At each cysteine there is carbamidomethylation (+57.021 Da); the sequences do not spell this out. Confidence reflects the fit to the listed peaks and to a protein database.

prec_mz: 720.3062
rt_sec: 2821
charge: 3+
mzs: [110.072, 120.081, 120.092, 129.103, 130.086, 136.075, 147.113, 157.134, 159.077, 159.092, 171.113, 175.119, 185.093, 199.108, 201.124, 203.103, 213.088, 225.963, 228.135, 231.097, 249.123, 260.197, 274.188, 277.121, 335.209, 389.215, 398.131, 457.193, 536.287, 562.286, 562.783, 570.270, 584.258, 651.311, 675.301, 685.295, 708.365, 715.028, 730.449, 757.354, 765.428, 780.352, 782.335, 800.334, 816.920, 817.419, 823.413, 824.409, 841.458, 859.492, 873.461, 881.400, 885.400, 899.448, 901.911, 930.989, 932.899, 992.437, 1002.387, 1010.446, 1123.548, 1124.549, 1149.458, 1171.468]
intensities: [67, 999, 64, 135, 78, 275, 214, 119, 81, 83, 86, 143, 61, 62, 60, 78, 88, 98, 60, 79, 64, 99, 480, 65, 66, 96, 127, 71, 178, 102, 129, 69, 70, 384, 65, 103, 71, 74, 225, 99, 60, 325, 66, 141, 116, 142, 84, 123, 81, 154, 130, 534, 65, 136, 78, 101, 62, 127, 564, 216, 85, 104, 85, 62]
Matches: {"TPEELDDSDFETEDFDVR": "firm"}
PTMs: none | Monoisotopic mass: 2157.8862 Da | Mass error: +4.9 ppm | Explained intensity: 55%
Fragment ions:
120.081,imm. F
171.113,a2
175.119,y1
199.108,b2
203.103,ET-CO internal
213.088,ET-H2O internal
231.097,ET internal
249.123,FE-CO internal
274.188,y2
277.121,FE internal
389.215,y3
457.193,b4
536.287,y4
570.270,b5
584.258,PEELD internal
651.311,y5
685.295,b6
780.352,y6
800.334,b7
881.400,y7
992.437,y8-H2O
1002.387,b9
1010.446,y8
1149.458,b10

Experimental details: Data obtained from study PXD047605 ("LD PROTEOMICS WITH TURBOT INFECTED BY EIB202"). Organism: Scophthalmus maximus. Sample conditions: material: liver lipid droplets; time: 48 hours post-injection; treatment: PBS injection (control). Protease: trypsin. Tandem mass spectra were obtained on Q Exactive HF by means of HCD fragmentation.